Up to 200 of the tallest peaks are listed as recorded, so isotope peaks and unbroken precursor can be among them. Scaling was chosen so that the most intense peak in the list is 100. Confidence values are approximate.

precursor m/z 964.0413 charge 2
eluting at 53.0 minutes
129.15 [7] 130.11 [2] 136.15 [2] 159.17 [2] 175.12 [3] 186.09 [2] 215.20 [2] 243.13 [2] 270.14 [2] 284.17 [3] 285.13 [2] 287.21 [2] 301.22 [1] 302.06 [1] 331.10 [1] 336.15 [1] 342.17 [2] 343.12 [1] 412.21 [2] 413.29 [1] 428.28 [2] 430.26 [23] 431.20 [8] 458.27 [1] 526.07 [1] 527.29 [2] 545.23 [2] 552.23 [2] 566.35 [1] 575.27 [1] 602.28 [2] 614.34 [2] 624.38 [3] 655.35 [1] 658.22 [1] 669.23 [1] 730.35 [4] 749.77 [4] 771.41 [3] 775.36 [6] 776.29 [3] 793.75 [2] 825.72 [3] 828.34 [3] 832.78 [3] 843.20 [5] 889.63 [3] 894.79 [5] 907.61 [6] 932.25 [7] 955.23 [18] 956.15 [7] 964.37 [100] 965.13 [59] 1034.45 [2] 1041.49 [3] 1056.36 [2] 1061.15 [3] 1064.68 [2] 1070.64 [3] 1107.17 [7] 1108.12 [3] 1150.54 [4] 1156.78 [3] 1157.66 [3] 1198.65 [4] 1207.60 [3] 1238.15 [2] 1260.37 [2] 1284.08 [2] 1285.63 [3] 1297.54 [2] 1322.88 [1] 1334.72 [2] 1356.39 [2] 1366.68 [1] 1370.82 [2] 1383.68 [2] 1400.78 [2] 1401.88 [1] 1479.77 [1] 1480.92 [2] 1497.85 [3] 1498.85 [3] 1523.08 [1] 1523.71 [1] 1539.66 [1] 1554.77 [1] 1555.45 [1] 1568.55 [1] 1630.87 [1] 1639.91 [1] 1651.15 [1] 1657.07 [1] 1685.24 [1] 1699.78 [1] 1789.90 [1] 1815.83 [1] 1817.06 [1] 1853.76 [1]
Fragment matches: y4 (430.26), y5 (545.23), y7 (771.41), y10 (1070.64), y11 (1157.66), y12 (1285.63), y13 (1400.78), y15++ (793.75), y16++ (843.20), b2 (243.13), b3 (342.17), b10 (1041.49), b14 (1497.85), y1-H2O (129.15), y4-H2O (412.21), y13-NH3 (1383.68), b6-H2O (624.38), b14-H2O (1479.77), b14-NH3 (1480.92), a2 (215.20), a6 (614.34), p-H2O++ (955.23), y4 isotope (431.20), y13 isotope (1401.88), b14 isotope (1498.85)
Peptide: EIVGKDKSLADILDPSVK
Reliability: high
Close rivals: none
Modified residues: none; Molecular formula: C85H147N21O29; Calculated mass: 1926.0674 Da; Error: +0.4 ppm; Explained intensity: 26%; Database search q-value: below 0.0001; Protein: Protein Shroom2 (Shroom2, A2ALU4); Position in protein: 1190-1207; Neutral mass: 1926.068 Da

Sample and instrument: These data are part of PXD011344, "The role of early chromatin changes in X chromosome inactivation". Organism: Mus musculus. Conditions of this sample: strain: TX1072 female embryonic stem cell line or derived clone; material: embryonic stem cell nuclear extract; extract: anti-FLAG immunoprecipitation, on-bead digest. Digested with trypsin. For these measurements the instrument was Orbitrap Fusion and fragmentation was done by HCD. Fragments were measured at unit resolution, so match them within 0.5 m/z.